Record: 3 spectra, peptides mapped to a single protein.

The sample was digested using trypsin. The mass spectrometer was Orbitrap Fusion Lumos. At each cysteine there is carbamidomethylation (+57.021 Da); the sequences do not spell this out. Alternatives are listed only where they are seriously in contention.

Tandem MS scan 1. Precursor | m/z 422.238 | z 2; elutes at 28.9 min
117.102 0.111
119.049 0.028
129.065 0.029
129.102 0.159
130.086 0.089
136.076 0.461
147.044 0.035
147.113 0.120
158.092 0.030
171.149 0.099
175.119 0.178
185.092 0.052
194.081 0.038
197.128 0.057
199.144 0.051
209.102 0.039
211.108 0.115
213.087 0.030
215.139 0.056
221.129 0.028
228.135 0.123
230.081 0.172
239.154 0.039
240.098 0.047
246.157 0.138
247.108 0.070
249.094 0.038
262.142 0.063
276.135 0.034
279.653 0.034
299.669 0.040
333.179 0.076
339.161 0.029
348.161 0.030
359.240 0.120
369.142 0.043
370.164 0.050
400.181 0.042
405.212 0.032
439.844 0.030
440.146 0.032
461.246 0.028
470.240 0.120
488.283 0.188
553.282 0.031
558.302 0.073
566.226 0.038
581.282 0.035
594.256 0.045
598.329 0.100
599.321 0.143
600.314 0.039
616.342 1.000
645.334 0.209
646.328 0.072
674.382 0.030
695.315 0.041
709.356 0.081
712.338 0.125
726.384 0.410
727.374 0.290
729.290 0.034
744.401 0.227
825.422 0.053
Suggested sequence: VQQELAR
Match probability: 99%
Other possibilities: -
Peak annotations:
175.119,y1
246.157,y2
359.240,y3
488.283,y4
616.342,y5
744.401,y6
228.135,b2
158.092,y1-NH3
599.321,y5-NH3
299.669,y5-H2O 2+
726.384,y6-H2O
727.374,y6-NH3
211.108,b2-NH3
Looks chimeric with: YM(ox)ELNQHADK (3+, m/z 422.19): y1 147.113, y2 262.142, y3 333.179, b3 440.146, y4 470.240, y6 712.338, y7 825.422

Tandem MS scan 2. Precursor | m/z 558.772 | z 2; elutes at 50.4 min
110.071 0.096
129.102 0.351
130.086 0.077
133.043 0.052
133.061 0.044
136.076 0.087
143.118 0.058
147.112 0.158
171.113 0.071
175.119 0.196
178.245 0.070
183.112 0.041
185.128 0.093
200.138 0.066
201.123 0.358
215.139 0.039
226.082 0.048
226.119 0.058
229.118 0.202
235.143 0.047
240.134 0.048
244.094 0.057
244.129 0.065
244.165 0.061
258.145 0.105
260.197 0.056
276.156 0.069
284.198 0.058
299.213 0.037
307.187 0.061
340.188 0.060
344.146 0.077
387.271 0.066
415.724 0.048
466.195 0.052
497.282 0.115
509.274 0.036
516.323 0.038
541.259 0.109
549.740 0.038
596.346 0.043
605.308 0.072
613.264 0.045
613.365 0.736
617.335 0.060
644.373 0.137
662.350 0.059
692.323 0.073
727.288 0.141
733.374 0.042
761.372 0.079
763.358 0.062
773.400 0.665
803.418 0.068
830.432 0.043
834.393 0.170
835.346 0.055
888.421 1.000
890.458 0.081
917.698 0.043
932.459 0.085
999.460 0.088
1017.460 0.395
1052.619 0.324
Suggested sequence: VEDCPELVR
Match probability: 99%
Other possibilities: -
Peak annotations:
175.119,y1
387.271,y3
613.365,y5
307.187,y5 2+
773.400,y6
888.421,y7
1017.460,y8
229.118,b2
344.146,b3
596.346,y5-NH3
999.460,y8-H2O
201.123,a2
340.188,internal PEL
133.043,Imm-C(cam)

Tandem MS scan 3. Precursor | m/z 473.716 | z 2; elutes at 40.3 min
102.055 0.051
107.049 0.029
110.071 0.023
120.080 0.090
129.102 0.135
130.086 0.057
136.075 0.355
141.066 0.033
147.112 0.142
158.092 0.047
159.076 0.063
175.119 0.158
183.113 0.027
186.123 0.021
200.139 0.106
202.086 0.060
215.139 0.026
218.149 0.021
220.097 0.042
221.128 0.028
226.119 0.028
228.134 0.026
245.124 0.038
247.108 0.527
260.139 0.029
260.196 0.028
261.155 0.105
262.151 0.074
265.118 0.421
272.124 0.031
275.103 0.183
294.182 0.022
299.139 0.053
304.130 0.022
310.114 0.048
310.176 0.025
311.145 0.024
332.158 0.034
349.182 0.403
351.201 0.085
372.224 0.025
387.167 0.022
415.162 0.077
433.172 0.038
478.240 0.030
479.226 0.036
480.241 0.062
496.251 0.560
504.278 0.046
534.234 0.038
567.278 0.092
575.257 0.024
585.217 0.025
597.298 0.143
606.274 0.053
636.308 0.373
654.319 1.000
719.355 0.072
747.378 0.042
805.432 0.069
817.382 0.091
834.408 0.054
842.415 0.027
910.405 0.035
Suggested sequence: EYGTFSSR
Match probability: 99%
Other possibilities: -
Peak annotations:
175.119,y1
262.151,y2
349.182,y3
496.251,y4
597.298,y5
654.319,y6
817.382,y7
158.092,y1-NH3
245.124,y2-NH3
332.158,y3-NH3
478.240,y4-H2O
479.226,y4-NH3
636.308,y6-H2O
275.103,b2-H2O
433.172,b4-H2O
102.055,a1
265.118,a2
141.066,internal GT-H2O
159.076,internal GT
120.080,Imm-F
136.075,Imm-Y

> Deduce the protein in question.
NADH dehydrogenase [ubiquinone] 1 beta subcomplex subunit 3 (g.4466, A0A1B6GHE9, Cuerna arida).

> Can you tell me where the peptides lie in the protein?
VEDCPELVR (21-29), VQQELAR (30-36), EYGTFSSR (55-62).

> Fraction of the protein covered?
Covered residues: 24/102 (24%).